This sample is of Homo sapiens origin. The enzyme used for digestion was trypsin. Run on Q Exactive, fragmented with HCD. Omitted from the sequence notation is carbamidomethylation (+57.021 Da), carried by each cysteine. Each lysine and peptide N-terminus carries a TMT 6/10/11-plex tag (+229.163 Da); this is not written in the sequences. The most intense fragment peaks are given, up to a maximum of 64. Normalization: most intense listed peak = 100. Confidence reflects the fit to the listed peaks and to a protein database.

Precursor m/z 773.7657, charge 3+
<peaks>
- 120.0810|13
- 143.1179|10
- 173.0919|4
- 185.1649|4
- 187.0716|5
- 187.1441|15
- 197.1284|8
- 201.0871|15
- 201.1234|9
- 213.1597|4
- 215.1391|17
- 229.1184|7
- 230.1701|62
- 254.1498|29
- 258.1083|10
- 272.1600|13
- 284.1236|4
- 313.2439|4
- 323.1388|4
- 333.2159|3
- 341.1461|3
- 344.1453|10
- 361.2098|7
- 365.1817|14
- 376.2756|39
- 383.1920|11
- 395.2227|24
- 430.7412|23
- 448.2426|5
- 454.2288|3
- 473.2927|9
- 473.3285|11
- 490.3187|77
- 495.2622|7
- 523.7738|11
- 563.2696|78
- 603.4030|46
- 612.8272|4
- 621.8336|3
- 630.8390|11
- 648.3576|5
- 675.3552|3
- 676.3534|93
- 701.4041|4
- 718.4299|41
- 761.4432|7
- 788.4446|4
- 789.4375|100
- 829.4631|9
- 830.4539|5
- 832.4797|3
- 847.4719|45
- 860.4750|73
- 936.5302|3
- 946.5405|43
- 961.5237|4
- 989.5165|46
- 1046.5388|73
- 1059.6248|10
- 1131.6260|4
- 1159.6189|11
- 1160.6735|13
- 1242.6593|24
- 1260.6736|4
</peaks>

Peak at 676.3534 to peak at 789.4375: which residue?
The gap equals 113.0841 and corresponds to leucine or isoleucine (L/I), which has a residue mass of 113.0841.

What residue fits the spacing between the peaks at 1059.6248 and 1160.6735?
That is a gap of 101.0487, so it matches threonine (T) (residue mass 101.0477).

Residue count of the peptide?
It has 17 residues.

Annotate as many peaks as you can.
376.2756 y1 +K, 490.3187 y2 +N, 603.4030 y3 +I, 718.4299 y4 +D, 847.4719 y5 +E, 946.5405 y6 +V, 1059.6248 y7 +I, 1160.6735 y8 +T, 936.5302 y15^2+, 361.2098 b1 +M, 448.2426 b2 +S, 563.2696 b3 +D, 676.3534 b4 +I, 789.4375 b5 +L, 860.4750 b6 +A, 989.5165 b7 +E, 1046.5388 b8 +G, 1159.6189 b9 +I, 1260.6736 b10 +T, 473.2927 y2-NH3, 701.4041 y4-NH3, 829.4631 y5-H2O, 1242.6593 b10-H2O, 333.2159 a1, 648.3576 a4, 761.4432 a5, 832.4797 a6, 961.5237 a7, 1131.6260 a9, 173.0919 internal AE-CO, 185.1649 internal IV-CO, 187.0716 internal EG, 187.1441 internal IT-CO, 197.1284 internal IT-H2O, 201.0871 internal AE, 201.1234 internal DI-CO, 213.1597 internal IV, 215.1391 internal IT, 229.1184 internal DI, 254.1498 internal GIT-H2O, 258.1083 internal AEG, 272.1600 internal GIT, 344.1453 internal VED, 230.1701 tag ion

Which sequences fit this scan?
MSDILAEGITIVEDINK
Confidence: 99%

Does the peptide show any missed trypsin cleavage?
Missed cleavages: none.

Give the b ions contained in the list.
b1, b2, b3, b4, b5, b6, b7, b8, b9 and b10.

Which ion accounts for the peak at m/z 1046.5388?
The peak at m/z 1046.5388 comes from b8, that is, the first 8 residues (MSDILAEG), charge 1+.